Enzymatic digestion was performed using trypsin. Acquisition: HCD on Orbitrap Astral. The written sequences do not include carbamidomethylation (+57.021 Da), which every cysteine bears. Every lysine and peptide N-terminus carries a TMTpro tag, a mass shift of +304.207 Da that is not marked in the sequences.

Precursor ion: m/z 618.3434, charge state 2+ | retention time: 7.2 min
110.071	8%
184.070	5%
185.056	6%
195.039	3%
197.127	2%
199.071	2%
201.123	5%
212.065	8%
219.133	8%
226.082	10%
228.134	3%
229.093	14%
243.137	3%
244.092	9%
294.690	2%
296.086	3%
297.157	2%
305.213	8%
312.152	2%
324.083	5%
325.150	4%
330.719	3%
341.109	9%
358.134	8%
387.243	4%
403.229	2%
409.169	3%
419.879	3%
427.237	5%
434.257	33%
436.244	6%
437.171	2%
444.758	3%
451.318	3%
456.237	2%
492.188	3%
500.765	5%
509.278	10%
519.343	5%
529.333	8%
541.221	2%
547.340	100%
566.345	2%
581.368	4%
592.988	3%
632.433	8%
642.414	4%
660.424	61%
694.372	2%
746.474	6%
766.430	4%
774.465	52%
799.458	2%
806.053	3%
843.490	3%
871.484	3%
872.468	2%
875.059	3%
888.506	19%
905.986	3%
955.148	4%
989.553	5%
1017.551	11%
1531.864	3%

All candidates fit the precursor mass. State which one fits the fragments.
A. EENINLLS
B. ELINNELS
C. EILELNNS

B; ELINNELS.

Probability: 0.99
Ion assignments: 547.340 is b2, 660.424 is b3, 774.465 is b4, 434.257 is b1, 888.506 is b5, 229.093 is internal NN, 1017.551 is b6, 226.082 is internal NE-H2O, 244.092 is internal NE, 305.213 is tag ion, 219.133 is y2, 358.134 is internal NNE, 529.333 is b2-H2O, 632.433 is a3, 746.474 is a4, 519.343 is a2, 989.553 is a6, 201.123 is y2-H2O, 642.414 is b3-H2O, 871.484 is b5-NH3, 228.134 is internal IN